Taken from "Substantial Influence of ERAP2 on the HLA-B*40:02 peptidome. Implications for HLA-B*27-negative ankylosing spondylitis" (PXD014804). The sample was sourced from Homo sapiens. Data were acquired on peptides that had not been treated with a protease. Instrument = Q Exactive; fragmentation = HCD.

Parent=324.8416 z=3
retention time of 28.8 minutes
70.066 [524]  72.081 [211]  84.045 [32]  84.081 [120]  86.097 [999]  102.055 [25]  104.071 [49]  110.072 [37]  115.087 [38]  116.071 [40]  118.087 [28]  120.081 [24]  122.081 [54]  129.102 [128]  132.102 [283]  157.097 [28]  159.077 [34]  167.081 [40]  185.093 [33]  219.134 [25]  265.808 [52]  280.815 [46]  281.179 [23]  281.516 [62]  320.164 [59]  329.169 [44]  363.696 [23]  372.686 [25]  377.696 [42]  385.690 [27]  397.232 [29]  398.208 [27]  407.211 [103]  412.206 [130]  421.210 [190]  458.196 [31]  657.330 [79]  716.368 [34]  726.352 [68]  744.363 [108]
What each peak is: imm(P) (70.066); imm(E-H2O) (84.045); imm(K-NH3) (84.081); imm(L/I) (86.097); imm(E) (102.055); y1 (132.102); internal PS-CO (157.097); a2 (159.077); internal PS-H2O (167.081); internal PS (185.093); y2 (219.134); b6-H2O^2+ (320.164); b6^2+ (329.169); b7^2+ (377.696); b8-H2O^2+ (412.206); b8^2+ (421.210); b4 (458.196); b6 (657.330)
Ranked matches:
1. GERDKAPSL, probability 99%
Modifications: none
Chemical formula: C40H69N13O15
Calculated mass: 971.5036 Da
Error: -0.7 ppm
Share of listed intensity explained: 69%
Backbone bonds with an ion: 4 of 8
Protein's organism: Homo sapiens
Measured neutral mass: 971.503 Da